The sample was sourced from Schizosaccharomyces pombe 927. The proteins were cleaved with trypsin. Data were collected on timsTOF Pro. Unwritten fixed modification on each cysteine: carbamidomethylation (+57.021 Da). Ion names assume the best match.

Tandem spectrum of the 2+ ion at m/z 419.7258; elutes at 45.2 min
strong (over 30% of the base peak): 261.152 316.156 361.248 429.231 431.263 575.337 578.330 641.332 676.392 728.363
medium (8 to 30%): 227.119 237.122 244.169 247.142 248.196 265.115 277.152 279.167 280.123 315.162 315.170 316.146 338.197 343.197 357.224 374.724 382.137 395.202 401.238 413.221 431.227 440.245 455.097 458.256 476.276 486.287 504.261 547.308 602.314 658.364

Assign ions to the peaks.
mz,ion
261.152,y2
315.170,y3-NH3
338.197,y6^2
431.263,y4
578.330,y5
658.364,y6-NH3

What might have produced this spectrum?
YPFVANK
Confidence: 0.99

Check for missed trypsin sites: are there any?
Missed cleavages: none.